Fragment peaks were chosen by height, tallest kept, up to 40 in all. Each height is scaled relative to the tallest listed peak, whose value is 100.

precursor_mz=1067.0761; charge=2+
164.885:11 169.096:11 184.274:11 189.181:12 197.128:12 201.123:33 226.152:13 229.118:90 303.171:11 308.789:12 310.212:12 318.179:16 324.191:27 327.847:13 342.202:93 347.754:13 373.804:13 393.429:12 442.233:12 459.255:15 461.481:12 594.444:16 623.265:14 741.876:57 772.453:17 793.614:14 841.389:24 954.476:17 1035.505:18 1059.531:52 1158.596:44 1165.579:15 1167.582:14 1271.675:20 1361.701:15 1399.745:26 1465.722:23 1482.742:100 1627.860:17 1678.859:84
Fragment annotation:
| m/z | ion |
|---|---|
| 169.10 | internal PA |
| 197.13 | internal PV |
| 201.12 | a_2 |
| 229.12 | b_2 |
| 310.21 | internal LPV |
| 318.18 | y_3 |
| 324.19 | b_3-H2O |
| 342.20 | b_3 |
| 741.88 | y_15²⁺ |
| 841.39 | y_9 |
| 954.48 | y_10 |
| 1167.58 | y_12 |
| 1465.72 | y_15-NH3 |
| 1482.74 | y_15 |
| 1678.86 | y_17 |
Possible identities:
* EVILPVPAFNVINGGSHAGNK (confidence 0.90)
Modified residues: none; Calculated monoisotopic mass: 2132.1378 Da; Precursor error: -0.1 ppm; Backbone bonds with an ion: 8 of 20; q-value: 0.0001; Measured neutral mass: 2132.138 Da; Residues whose order the peaks leave open: E1-V2, P5-V6, P7-F9, N10-V11, N13-A18, G19-K21
Likely interfering peptide: FTASTDIQIVGDDLTVTNPK, 2+, precursor 1068.05. Ions: y_4 459.26, b_6 623.27, y_7 772.45, y_10 1059.53, y_11 1158.60, y_12 1271.68, y_13 1399.75, y_15 1627.86

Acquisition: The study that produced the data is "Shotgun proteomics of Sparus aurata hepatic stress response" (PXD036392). Taxonomy: Sparus aurata. Experimental condition: material: liver; trial: overcrowding; time: 54 days. Proteins were subjected to digestion with trypsin. Instrument of acquisition: Q Exactive.